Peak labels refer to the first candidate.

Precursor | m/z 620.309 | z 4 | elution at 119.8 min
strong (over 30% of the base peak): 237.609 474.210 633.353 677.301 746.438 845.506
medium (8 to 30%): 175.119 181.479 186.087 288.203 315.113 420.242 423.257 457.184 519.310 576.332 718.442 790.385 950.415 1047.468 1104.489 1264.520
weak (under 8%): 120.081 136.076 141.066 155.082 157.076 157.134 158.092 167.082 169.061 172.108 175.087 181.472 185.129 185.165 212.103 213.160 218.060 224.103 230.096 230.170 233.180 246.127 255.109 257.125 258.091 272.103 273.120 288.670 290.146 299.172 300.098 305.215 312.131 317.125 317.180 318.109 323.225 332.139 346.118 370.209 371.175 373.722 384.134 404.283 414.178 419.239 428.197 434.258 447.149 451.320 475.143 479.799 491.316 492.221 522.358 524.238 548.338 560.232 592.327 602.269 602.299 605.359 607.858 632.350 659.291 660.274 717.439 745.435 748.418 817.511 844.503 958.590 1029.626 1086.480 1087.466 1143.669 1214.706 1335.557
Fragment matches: 175.119 -> y1+, 290.146 -> y2+, 492.221 -> y3+, 677.301 -> y5+, 790.385 -> y6+, 950.415 -> y7+, 1047.468 -> y8+, 524.238 -> y8++, 1104.489 -> y9+, 1264.520 -> y10+, 1335.557 -> y11+, 420.242 -> b1+, 519.310 -> b2+, 576.332 -> b3+, 633.353 -> b4+, 746.438 -> b5+, 845.506 -> b6+, 958.590 -> b7+, 1029.626 -> b8+, 1143.669 -> b9+, 1214.706 -> b10+, 158.092 -> y1-NH3+, 273.120 -> y2-NH3+, 474.210 -> y3-H2O+, 237.609 -> y3-H2O++, 602.269 -> y4-H2O+, 659.291 -> y5-H2O+, 660.274 -> y5-NH3+, 1086.480 -> y9-H2O+, 1087.466 -> y9-NH3+, 491.316 -> a2+, 548.338 -> a3+, 605.359 -> a4+, 718.442 -> a5+, 817.511 -> a6+, 155.082 -> internal GP, 157.134 -> internal LA-CO, 185.129 -> internal LA, 185.165 -> internal IV-CO, 186.087 -> internal AN, 213.160 -> internal IV, 218.060 -> internal C(cam)G, 230.096 -> internal PC(cam)-CO, 257.125 -> internal ANA, 258.091 -> internal PC(cam), 299.172 -> internal LAN, 315.113 -> internal C(cam)GP, 318.109 -> internal W(ox)D, 346.118 -> internal NAC(cam), 370.209 -> internal LANA, 371.175 -> internal PC(cam)I, 428.197 -> internal GPC(cam)I, 475.143 -> internal C(cam)GPC(cam), 305.215 -> cleaved tag
ID: (tmtpro)-DVGGIVLANAC(cam)GPC(cam)IGQW(ox)DR [0.90]
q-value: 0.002; Protein's organism: Mus musculus; Residues whose order the peaks leave open: G16-Q17

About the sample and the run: Species in the dataset: Homo sapiens and Mus musculus. The study tests whether the enzyme PCMT1 forms the C-terminal cyclic imide degron recognised by cereblon (CRBN), and how PCMT1 and CRBN regulate substrates such as GLUL and PPA1. The deposited runs are high-pH fractions of one TMT-multiplexed proteome of hippocampus from wild-type and Crbn knockout mice, with 4 mice per genotype. The sample: run type: fraction series; material: hippocampus; tmt channels: wild type and Crbn knockout mice (4 each); fraction: 14. Cleavage enzyme: trypsin. Run on Orbitrap Eclipse, fragmented with HCD.